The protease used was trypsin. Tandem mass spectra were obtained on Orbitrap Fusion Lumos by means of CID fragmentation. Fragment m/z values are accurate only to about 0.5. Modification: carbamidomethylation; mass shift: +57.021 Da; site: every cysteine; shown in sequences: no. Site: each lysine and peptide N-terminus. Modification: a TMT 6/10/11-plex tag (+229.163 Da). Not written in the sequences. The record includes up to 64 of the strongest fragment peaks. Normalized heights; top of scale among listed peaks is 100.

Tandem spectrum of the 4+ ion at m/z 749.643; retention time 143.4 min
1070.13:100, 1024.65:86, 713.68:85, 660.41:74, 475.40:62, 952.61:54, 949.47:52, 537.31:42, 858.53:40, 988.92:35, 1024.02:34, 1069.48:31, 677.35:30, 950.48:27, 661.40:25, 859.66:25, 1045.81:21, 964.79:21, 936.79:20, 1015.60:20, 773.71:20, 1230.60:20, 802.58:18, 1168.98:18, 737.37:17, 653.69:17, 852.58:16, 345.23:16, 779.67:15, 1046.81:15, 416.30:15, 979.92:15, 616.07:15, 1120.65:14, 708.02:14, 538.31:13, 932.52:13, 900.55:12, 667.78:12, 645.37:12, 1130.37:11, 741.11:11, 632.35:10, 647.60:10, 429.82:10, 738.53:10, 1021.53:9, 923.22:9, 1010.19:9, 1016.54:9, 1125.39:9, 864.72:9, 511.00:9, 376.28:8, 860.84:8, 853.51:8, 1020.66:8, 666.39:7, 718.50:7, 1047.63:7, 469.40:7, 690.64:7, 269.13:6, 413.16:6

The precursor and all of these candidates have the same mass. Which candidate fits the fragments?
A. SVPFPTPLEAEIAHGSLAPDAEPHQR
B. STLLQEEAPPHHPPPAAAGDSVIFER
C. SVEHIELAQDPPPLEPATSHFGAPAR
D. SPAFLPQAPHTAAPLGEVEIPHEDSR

A, which is SVPFPTPLEAEIAHGSLAPDAEPHQR. How many b and y ions match? 24 for A, 4 for B, 7 for C and 6 for D.

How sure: 99%
Fragment assignments: 713.68 -> y20³⁺ | 660.41 -> b4 | 475.40 -> y8²⁺ | 949.47 -> y8 | 537.31 -> y4 | 858.53 -> b6 | 988.92 -> b17²⁺ | 1024.02 -> b18²⁺ | 1069.48 -> y20²⁺ | 950.48 -> y8 13C | 661.40 -> b4 13C | 859.66 -> b6 13C | 964.79 -> y18²⁺ | 1230.60 -> b22²⁺ | 1168.98 -> y22²⁺ | 737.37 -> y6 | 779.67 -> y22³⁺ | 416.30 -> b2 | 708.02 -> y13²⁺ | 538.31 -> y4 13C | 1130.37 -> b20²⁺ | 738.53 -> y6 13C | 923.22 -> b16-H2O²⁺ | 864.72 -> y16²⁺ | 511.00 -> y9²⁺ | 1020.66 -> y9 | 666.39 -> y5 | 269.13 -> y4²⁺